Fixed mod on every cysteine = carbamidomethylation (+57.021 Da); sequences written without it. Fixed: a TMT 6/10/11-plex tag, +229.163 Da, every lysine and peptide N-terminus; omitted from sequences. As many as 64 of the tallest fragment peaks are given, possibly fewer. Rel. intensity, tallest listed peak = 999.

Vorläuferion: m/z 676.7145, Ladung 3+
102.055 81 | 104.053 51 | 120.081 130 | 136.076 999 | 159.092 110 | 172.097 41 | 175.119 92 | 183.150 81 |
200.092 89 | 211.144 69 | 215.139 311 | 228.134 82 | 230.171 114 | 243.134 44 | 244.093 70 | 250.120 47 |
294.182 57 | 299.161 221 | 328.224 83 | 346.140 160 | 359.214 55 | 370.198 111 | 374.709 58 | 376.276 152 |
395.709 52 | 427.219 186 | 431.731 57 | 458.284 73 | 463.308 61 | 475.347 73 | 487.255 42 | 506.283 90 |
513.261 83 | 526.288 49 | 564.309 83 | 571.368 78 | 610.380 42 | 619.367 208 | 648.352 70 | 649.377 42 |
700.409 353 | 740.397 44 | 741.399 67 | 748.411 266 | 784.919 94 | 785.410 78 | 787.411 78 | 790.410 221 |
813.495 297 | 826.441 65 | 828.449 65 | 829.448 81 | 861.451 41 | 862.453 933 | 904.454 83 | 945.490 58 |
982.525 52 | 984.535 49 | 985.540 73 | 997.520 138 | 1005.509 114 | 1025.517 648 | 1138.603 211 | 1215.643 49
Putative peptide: EVIELPLTNPELFQ[Deamidated]R (strong)
Molecular formula: C90[13C]4H151N20[15N]O28 | Monoisotopic mass: 2027.1142 Da | Matched intensity: 21% | Cleavages seen: 10 of 14 | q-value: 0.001 | Source protein: 26S proteasome regulatory subunit 10B (Psmc6, A6KDZ6) | Protein positions: 161-175 | Measured neutral mass: 2027.122 Da | Residues the ladder does not order: P6-L7, P10-E11, L12-Q14
Peak identities: y_1 (175.119) | y_4 (564.309) | y_6 (790.410) | y_6++ (395.709) | y_7 (904.454) | y_8 (1005.509) | y_10 (1215.643) | b_1 (359.214) | b_2 (458.284) | b_3 (571.368) | b_4 (700.409) | b_5 (813.495) | E immonium (102.055) | F immonium (120.081) | intact tag (230.171)

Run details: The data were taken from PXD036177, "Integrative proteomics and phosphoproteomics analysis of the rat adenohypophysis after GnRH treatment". The sample comes from Rattus norvegicus. The sample: material: adenohypophysis; multiplexed conditions: negative control and GnRH (gonadorelin) treated. enzyme=trypsin. Note that the data were acquired on Q Exactive HF with HCD fragmentation.